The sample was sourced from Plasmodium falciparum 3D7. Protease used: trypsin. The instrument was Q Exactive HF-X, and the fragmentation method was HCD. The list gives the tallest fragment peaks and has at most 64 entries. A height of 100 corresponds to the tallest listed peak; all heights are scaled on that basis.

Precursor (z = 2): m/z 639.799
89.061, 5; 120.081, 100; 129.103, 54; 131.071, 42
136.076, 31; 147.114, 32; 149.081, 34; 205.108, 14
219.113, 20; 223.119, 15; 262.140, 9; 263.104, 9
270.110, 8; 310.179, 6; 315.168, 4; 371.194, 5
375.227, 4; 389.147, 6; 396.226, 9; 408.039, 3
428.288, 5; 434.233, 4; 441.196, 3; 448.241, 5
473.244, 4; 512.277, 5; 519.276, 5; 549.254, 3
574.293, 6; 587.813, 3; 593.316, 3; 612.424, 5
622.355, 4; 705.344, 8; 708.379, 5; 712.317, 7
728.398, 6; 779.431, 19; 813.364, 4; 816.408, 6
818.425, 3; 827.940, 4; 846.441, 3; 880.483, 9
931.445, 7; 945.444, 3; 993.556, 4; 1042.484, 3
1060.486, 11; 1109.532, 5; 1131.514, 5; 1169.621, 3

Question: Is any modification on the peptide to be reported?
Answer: No.

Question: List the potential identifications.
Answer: FAEDIETYYK (very strong)

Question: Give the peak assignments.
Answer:
ion	m/z
imm F	120.081
y1-H2O	129.103
y1	147.114
imm Y	136.076
b2	219.113
y8	1060.486
y7	931.445
y4	574.293
y6	816.408
y2	310.179
y9	1131.514
y3	473.244
y8-H2O	1042.484

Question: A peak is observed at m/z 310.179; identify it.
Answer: m/z 310.179, ion y2, the last 2 residues (YK), charge 1+.

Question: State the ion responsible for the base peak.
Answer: m/z 120.081 is identified as imm F, representing the immonium ion of phenylalanine.

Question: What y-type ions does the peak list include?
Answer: y1, y2, y3, y4, y6, y7, y8 and y9.

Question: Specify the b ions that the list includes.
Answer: b2.